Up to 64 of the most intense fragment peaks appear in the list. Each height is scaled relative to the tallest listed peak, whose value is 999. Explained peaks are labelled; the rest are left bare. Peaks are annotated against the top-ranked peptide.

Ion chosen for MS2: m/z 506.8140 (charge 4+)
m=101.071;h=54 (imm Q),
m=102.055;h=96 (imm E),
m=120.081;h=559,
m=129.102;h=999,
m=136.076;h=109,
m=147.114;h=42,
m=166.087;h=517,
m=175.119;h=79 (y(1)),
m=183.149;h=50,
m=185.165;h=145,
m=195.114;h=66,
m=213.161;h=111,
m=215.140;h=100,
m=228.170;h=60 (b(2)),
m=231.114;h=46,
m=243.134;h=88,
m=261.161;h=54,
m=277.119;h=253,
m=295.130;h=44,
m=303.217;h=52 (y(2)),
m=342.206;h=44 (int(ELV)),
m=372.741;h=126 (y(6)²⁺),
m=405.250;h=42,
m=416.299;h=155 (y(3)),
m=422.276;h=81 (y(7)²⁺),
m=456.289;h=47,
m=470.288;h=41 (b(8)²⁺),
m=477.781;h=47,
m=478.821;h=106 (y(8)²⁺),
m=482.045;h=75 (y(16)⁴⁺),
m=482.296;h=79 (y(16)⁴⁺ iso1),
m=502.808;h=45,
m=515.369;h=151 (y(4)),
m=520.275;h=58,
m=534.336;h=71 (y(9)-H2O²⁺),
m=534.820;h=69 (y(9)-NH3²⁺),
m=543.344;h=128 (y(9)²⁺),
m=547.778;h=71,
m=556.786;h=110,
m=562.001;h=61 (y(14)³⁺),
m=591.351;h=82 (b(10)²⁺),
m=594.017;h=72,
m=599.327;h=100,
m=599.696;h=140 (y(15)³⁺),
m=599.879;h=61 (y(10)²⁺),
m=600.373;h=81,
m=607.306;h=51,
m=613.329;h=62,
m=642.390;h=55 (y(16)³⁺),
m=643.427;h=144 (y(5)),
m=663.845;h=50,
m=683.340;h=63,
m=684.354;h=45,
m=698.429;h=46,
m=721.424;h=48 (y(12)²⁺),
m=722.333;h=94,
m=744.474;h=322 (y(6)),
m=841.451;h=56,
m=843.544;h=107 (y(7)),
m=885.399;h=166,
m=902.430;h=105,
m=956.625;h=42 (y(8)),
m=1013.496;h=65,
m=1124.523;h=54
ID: VKLNKNELELVTQVLKR
Confidence: confident
Mods: none; Matched intensity: 35%; Cleavages seen: 14 of 16; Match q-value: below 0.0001; Protein match: Uncharacterized protein (MMP0881, Q6LYV6); Taxon: Methanococcus maripaludis
Likely co-fragmented peptide: KYLDSDYKVIEF (3+, m/z 507.26): y(1) 166.087 | y(2) 295.130 | b(3) 405.250 | b(4) 520.275 | b(6) 722.333 | b(7) 885.399 | b(8) 1013.496

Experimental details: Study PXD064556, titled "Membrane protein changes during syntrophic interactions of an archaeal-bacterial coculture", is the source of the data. Species listed for the study: Nitratidesulfovibrio vulgaris str. Hildenborough and Methanococcus maripaludis S2. Experimental condition: treatment: monoculture; material: whole cells; medium: CCMA medium, anaerobic, 37 °C; time: stationary phase. Enzyme used for proteolysis: trypsin. Tandem mass spectra were obtained on Orbitrap Exploris 480 by means of HCD fragmentation.